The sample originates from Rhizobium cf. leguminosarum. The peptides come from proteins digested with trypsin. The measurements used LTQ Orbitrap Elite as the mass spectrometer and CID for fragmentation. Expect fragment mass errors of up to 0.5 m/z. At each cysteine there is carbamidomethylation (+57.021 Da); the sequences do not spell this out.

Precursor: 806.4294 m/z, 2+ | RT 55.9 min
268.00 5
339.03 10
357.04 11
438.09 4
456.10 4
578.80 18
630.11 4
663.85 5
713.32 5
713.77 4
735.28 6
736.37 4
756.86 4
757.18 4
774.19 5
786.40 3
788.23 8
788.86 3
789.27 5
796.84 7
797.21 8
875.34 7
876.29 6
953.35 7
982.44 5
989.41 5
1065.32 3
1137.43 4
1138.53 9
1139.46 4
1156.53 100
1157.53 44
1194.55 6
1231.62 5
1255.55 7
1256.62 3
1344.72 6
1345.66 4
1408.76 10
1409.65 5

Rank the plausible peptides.
VSVAVPSWRPDVDGK, probability 99%

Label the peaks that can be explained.
268.00 [b3-18] | 339.03 [b4-18] | 357.04 [b4] | 438.09 [b5-18] | 456.10 [b5] | 578.80 [y10^2] | 630.11 [y6] | 663.85 [y12^2] | 713.32 [y13^2] | 756.86 [y14^2] | 786.40 [y7] | 797.21 [precursor-18^2] | 982.44 [b9] | 1138.53 [y10-18] | 1156.53 [y10] | 1157.53 [y10+i] | 1194.55 [b11] | 1255.55 [y11] | 1256.62 [y11+i] | 1408.76 [b13] | 1409.65 [b13+i]